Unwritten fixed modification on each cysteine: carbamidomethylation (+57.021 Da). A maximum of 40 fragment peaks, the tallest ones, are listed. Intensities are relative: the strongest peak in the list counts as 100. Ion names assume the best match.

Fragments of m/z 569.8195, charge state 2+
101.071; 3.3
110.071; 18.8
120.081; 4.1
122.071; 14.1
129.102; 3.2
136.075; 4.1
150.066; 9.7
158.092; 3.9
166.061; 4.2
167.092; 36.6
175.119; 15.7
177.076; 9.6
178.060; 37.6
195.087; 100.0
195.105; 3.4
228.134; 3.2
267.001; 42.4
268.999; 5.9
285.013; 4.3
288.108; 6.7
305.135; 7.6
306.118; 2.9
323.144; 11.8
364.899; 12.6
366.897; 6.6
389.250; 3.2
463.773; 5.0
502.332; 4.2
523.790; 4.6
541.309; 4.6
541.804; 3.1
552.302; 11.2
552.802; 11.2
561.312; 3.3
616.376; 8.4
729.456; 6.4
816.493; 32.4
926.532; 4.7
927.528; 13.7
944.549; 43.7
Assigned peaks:
- 175.119: y1
- 389.250: y3
- 502.332: y4
- 616.376: y5
- 729.456: y6
- 816.493: y7
- 944.549: y8
- 541.309: y9++
- 195.087: b2
- 323.144: b3
- 158.092: y1-NH3
- 926.532: y8-H2O
- 927.528: y8-NH3
- 463.773: y8-H2O++
- 177.076: b2-H2O
- 305.135: b3-H2O
- 306.118: b3-NH3
- 167.092: a2
- 228.134: int(LN)
- 101.071: Imm-Q
- 110.071: Imm-H
Sequence: GHQSLNLTLR
Reliability: firm
Mods: none
Chemical formula: C48H83N17O15
Explained intensity: 64%
Cleavages seen: 8 of 9
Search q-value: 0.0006
Protein match: Isocitrate dehydrogenase [NAD] subunit 2, mitochondrial (DASC09_009100, A0AAV5QGK1)
Measured neutral mass: 1137.624 Da

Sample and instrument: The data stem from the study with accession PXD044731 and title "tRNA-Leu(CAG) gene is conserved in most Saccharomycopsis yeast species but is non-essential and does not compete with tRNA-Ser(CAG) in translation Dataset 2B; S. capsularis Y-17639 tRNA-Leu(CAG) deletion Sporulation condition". Organism(s): Saccharomycopsis capsularis. The sample: strain: NRRL Y-17639; genotype: tRNA-Leu(CAG) deletion; material: cells; treatment: sporulation condition; medium: YM agar; time: 24 days at 25 °C. Enzyme: trypsin. Precursors were fragmented using HCD; instrument: Q Exactive.